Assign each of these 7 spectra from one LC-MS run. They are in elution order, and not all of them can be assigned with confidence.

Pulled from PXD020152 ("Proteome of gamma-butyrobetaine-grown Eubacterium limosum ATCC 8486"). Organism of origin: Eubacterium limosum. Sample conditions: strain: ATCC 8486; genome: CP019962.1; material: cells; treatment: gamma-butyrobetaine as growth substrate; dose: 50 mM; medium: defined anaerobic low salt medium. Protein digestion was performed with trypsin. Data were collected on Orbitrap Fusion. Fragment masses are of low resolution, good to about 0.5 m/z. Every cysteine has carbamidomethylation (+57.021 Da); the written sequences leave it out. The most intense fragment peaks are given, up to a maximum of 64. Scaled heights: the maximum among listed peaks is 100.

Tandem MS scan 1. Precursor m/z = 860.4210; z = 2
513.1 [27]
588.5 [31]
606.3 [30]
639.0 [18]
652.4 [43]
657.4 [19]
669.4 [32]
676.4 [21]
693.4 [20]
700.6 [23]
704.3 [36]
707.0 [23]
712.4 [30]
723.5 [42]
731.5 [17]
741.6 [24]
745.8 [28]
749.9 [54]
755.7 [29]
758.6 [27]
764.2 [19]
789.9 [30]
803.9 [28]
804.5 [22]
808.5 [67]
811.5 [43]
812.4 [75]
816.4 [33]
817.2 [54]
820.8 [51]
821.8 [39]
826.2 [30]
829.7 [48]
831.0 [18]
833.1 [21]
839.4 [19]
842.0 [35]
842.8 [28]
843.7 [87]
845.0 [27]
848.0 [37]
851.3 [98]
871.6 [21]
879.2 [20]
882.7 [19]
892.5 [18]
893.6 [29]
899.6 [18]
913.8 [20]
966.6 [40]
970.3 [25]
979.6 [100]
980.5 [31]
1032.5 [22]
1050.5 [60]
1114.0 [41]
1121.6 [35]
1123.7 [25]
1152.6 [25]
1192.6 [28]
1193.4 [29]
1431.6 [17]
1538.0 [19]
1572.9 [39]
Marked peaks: 606.3 is y6 | 693.4 is y7 | 892.5 is y9 | 979.6 is y10 | 1050.5 is y11 | 1121.6 is y12 | 1192.6 is y13 | 669.4 is b8 | 1572.9 is b18 | 676.4 is y7-17 | 804.5 is y8-17 | 758.6 is y17-18^2 | 652.4 is b8-17 | 851.3 is parent-18^2 | 980.5 is y10+i
ID: ANAAAQAAASAQSTADTAK isolated at M+1, almost certain, 98%
Calculated mass: 1717.8231 Da
Share of listed intensity explained: 28%
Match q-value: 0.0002
Residues whose order the peaks leave open: A1-Q6, A11-Q12, T14-A18

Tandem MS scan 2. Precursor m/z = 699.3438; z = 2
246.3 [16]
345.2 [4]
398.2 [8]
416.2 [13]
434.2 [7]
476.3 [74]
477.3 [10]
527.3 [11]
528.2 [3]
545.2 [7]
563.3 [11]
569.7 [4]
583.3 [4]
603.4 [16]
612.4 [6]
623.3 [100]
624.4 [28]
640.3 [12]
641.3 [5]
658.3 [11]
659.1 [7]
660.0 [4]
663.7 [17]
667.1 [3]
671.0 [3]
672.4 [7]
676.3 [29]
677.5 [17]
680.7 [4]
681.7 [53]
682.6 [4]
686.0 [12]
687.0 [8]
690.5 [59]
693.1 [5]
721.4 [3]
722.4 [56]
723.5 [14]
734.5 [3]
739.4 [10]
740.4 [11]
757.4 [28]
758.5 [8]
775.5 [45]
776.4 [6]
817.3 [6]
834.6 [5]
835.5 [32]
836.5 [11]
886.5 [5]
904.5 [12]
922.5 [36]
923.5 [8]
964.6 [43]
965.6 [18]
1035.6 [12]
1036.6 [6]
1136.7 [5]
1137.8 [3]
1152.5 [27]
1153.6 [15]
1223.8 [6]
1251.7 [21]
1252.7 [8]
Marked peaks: 246.3 is y2 | 476.3 is y4 | 623.3 is y5 | 722.4 is y6 | 835.5 is y7 | 964.6 is y8 | 1035.6 is y9 | 1136.7 is y10 | 1223.8 is y11 | 612.4 is y11^2 | 434.2 is b5 | 563.3 is b6 | 676.3 is b7 | 775.5 is b8 | 922.5 is b9 | 1152.5 is b11 | 1251.7 is b12 | 603.4 is y11-18^2 | 345.2 is b4-18 | 416.2 is b5-18 | 545.2 is b6-18 | 658.3 is b7-18 | 757.4 is b8-18 | 904.5 is b9-18 | 690.5 is parent-18^2 | 477.3 is y4+i | 624.4 is y5+i | 723.5 is y6+i | 758.5 is b8-18+i | 776.4 is b8+i | 836.5 is y7+i | 923.5 is b9+i | 965.6 is y8+i | 1036.6 is y9+i | 1137.8 is y10+i | 1153.6 is b11+i | 1252.7 is b12+i
ID: SSSTAELVFN[+0.9840]DVK, more likely than not, 75%

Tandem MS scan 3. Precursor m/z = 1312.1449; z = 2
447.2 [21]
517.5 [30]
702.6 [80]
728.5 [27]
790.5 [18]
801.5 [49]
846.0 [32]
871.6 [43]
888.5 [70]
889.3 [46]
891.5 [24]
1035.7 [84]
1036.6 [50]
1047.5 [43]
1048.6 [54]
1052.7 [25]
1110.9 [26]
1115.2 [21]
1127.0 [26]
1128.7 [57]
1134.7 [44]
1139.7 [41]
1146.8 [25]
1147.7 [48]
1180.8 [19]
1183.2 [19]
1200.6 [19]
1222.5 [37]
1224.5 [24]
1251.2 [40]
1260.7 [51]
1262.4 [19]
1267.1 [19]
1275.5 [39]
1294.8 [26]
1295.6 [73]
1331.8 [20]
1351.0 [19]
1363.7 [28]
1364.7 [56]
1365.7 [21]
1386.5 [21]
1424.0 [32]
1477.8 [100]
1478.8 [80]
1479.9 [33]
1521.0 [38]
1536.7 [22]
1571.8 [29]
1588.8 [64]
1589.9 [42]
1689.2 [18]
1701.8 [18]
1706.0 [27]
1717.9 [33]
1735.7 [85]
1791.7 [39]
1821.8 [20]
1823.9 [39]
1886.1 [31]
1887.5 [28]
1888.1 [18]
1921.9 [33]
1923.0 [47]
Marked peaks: 517.5 is y4 | 801.5 is y7 | 888.5 is y8 | 1035.7 is y9 | 1134.7 is y10 | 1363.7 is y12 | 1477.8 is y13 | 1047.5 is b11 | 1260.7 is b13 | 1588.8 is b16 | 1735.7 is b17 | 1921.9 is b19 | 1571.8 is b16-17 | 891.5 is a10 | 889.3 is y8+i | 1036.6 is y9+i | 1478.8 is y13+i | 1589.9 is b16+i | 1923.0 is b19+i
ID: ASGIVTSESSQVNNN[+0.9840]VFSVNAEQLK, about even, 45%; ASGIVTSESSQVNN[+0.9840]NVFSVNAEQLK, about even, 40%
The doubt is over which residue is modified.
Protein's organism: Eubacterium limosum

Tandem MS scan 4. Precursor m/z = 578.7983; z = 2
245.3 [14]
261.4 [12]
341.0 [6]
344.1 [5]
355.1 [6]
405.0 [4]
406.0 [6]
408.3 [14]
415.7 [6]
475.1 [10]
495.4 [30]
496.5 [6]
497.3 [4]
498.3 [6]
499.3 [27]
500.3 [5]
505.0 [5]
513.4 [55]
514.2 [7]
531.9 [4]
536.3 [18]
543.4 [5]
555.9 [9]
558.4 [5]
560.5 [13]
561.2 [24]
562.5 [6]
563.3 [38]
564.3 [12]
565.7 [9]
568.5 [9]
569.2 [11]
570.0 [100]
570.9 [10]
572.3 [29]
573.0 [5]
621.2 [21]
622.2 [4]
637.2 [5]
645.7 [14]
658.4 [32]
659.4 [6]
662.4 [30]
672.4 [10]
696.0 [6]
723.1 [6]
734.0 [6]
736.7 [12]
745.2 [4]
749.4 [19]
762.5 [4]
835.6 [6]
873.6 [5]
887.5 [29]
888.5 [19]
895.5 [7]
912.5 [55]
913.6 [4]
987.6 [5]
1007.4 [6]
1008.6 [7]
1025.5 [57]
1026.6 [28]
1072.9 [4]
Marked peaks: 245.3 is y2 | 408.3 is y3 | 495.4 is y4 | 658.4 is y5 | 887.5 is y7 | 499.3 is b5 | 662.4 is b6 | 749.4 is b7 | 912.5 is b8 | 1025.5 is b9 | 895.5 is b8-17 | 1008.6 is b9-17 | 570.0 is parent-18^2 | 496.5 is y4+i | 500.3 is b5+i | 659.4 is y5+i | 888.5 is y7+i | 913.6 is b8+i | 1026.6 is b9+i
ID: AVVN[+0.9840]NYSYLL, more likely than not, 65%; AVVNN[+0.9840]YSYLL, less likely, 35%
The doubt is over which residue is modified.

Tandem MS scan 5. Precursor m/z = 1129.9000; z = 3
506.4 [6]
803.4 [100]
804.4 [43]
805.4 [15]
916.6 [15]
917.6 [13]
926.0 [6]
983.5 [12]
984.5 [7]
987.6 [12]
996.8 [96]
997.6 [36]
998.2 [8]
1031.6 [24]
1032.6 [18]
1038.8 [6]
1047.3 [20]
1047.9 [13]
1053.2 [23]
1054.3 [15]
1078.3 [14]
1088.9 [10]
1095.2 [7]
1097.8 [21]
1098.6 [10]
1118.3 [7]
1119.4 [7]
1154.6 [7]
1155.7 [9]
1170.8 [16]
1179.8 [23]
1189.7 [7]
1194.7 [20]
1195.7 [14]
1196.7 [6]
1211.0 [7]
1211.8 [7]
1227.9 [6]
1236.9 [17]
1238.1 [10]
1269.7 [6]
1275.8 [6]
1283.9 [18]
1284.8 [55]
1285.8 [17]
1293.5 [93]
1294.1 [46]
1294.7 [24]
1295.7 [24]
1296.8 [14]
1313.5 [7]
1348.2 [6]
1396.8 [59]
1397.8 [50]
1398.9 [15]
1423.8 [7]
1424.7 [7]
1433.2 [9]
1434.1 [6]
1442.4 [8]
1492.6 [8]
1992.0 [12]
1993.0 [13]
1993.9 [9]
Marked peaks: 506.4 is y4 | 803.4 is y7 | 916.6 is y8 | 1031.6 is y9 | 1194.7 is y10 | 1295.7 is y11 | 1423.8 is y13 | 1992.0 is y18 | 996.8 is y18^2 | 1053.2 is y19^2 | 1154.6 is b11 | 1396.8 is b13 | 926.0 is b17^2 | 983.5 is b18^2 | 1047.3 is b20^2 | 1097.8 is b21^2 | 1236.9 is b23^2 | 1293.5 is b24^2 | 1492.6 is b28^2 | 987.6 is y18-18^2 | 1088.9 is b21-18^2 | 804.4 is y7+i | 1032.6 is y9+i | 1195.7 is y10+i | 1296.8 is y11+i | 1397.8 is b13+i | 1424.7 is y13+i | 1993.0 is y18+i
ID: IVHISVN[+0.9840]GYAVEIPLNEDGATYDIPSLTTER, more likely than not, 65%

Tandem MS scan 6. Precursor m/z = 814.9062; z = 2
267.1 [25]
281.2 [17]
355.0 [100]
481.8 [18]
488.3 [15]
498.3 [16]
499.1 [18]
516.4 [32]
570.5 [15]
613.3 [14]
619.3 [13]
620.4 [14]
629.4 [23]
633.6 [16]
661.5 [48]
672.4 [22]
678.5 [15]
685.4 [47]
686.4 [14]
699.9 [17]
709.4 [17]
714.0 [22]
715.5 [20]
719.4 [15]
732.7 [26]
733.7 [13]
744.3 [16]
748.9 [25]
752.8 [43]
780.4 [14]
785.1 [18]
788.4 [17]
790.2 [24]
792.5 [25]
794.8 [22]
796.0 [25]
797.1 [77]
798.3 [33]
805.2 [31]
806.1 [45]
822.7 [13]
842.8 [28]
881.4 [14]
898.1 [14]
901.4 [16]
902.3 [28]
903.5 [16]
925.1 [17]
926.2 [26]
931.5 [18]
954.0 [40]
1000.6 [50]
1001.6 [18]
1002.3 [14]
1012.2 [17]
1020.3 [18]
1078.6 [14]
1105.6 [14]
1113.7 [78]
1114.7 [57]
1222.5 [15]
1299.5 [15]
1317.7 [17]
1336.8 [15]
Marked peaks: 570.5 is y4 | 685.4 is y5 | 1000.6 is y8 | 1113.7 is y9 | 516.4 is b5 | 629.4 is b6 | 744.3 is b7 | 1222.5 is b11 | 498.3 is b5-18 | 1317.7 is b12-18 | 488.3 is a5 | 806.1 is parent-18^2 | 686.4 is y5+i | 1001.6 is y8+i | 1114.7 is y9+i
ID: AEQ[+0.9840]SVLDSLDYLFK, highly likely, 95%
Calculated mass: 1627.7981 Da
Share of listed intensity explained: 29%
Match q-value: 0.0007
Protein's organism: Eubacterium limosum
Residues whose order the peaks leave open: A1-V5, S8-L9, L12-K14

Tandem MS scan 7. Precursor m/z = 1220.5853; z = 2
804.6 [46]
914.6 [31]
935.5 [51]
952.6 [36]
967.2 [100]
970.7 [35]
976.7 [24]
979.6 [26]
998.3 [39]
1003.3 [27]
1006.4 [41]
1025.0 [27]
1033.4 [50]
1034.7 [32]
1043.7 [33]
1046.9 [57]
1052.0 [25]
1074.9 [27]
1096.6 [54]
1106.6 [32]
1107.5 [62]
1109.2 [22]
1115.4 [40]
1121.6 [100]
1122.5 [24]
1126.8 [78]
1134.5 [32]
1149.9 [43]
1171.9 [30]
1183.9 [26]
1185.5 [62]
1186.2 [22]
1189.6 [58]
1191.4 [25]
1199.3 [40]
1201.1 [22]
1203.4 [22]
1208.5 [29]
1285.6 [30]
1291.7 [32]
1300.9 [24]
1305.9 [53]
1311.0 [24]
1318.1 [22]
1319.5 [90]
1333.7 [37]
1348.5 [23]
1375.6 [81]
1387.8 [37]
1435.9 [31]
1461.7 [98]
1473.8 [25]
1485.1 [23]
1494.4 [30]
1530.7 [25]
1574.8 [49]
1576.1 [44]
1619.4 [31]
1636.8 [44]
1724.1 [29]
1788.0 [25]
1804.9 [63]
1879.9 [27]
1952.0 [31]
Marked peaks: 935.5 is y8 | 1006.4 is y9 | 1121.6 is y10 | 1333.7 is y12 | 1461.7 is y13 | 1574.8 is y14 | 1804.9 is y16 | 1952.0 is y17 | 976.7 is y17^2 | 1106.6 is y19^2 | 979.6 is b8 | 1107.5 is b9 | 1636.8 is b14 | 1879.9 is b16 | 1122.5 is y10+i
ID: DIFLFN[+0.9840]DIQIVDAMNEIDTGR, highly likely, 95%
Calculated mass: 2439.1628 Da
Share of listed intensity explained: 28%
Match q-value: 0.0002
Residues whose order the peaks leave open: D1-I2, F3-L4, N6-D7, I10-V11, N15-E16, I17-R21